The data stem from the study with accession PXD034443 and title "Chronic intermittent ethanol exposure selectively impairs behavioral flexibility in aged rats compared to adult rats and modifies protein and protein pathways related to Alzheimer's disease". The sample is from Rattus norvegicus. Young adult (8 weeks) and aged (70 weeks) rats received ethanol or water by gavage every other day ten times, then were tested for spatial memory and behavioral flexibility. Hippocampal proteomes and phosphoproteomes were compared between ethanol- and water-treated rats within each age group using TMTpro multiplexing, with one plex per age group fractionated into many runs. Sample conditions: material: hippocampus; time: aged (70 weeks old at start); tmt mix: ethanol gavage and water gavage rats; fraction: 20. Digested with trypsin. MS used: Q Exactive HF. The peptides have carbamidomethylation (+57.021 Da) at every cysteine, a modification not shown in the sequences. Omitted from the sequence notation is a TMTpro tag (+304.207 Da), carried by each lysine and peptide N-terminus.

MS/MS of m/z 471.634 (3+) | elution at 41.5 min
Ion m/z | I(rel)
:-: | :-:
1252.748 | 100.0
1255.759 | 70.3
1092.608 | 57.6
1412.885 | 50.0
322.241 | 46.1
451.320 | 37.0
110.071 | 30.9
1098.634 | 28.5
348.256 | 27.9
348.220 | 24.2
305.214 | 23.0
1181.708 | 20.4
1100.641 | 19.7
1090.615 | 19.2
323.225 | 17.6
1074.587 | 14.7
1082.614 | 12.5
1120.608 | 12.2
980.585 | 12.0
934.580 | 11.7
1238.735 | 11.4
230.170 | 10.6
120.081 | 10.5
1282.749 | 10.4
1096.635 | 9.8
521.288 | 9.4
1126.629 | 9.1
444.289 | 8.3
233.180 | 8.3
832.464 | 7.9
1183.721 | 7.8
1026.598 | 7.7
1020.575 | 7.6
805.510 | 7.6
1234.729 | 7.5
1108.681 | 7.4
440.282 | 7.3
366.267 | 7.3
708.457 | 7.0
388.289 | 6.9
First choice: RFPSGIK [strong, 90%]
Modifications: only the fixed ones
Calculated monoisotopic mass: 1411.8797 Da
Share of listed intensity explained: 19%
Backbone bonds with an ion: 3 of 6
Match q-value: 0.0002
From protein: Alpha-galactosidase (Gla, A0ABK0LNX9)
Location: 114-120
Neutral mass: 1411.880 Da
Residues whose order the peaks leave open: R1-F2, S4-I6
Ions assigned: 120.081 is imm. F; 305.214 is cleaved tag; 451.320 is y1; 708.457 is y4; 805.510 is y5; 832.464 is b5-NH3; 934.580 is y6-H2O; 1412.885 is parent